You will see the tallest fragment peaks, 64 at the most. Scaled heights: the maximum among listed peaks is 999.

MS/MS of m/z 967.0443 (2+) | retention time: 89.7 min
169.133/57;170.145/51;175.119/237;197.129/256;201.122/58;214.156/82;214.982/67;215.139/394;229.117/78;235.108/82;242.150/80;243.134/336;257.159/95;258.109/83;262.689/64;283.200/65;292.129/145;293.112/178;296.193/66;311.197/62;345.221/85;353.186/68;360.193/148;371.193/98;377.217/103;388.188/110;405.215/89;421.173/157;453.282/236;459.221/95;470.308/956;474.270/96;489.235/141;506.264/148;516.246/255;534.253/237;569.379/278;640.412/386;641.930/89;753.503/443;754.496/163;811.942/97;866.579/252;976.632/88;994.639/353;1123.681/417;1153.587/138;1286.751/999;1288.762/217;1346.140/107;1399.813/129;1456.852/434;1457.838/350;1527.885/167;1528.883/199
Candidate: ELYAGIYEQLLAVPVVR (high)
Formula: C91H145N21O25; Calculated mass: 1932.0720 Da; Precursor mass error: +1.0 ppm; Explained intensity: 75%; Backbone bonds with an ion: 13 of 16; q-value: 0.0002; Source protein: proline--tRNA ligase (MMYC01_207173, A0A175VYC2); Taxon: Madurella mycetomatis; Cleavage: one end was not made by the enzyme
Assigned peaks:
- 169.13: int VP-CO
- 175.12: y1
- 197.13: int VP
- 214.16: int QL-CO
- 215.14: a2
- 235.11: int YA
- 242.15: int QL
- 243.13: b2
- 257.16: y2-NH3
- 258.11: int EQ
- 292.13: int YAG
- 293.11: int YE
- 371.19: int EQL
- 388.19: b3-H2O
- 405.22: int LYAG
- 421.17: int YEQ
- 453.28: y4-NH3
- 459.22: b4-H2O
- 470.31: y4
- 516.25: b5-H2O
- 534.25: b5
- 569.38: y5
- 640.41: y6
- 753.50: y7
- 866.58: y8
- 994.64: y9
- 1123.68: y10
- 1286.75: y11
- 1456.85: y13
- 1527.89: y14
- 1528.88: y14 13C

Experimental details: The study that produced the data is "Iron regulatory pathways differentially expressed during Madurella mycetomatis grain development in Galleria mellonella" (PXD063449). Organism: Madurella mycetomatis. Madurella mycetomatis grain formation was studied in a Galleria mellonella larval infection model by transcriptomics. Conditions of this sample: strain: MM55; material: mycelia; treatment: iron limitation; time: 7 days; medium: iron-deplete yeast nitrogen base with glucose and glutamine, pH 6.5; extract: SDS lysate, FASP tryptic digest. The enzyme used for digestion was trypsin. MS instrument: Q Exactive | fragmentation: HCD.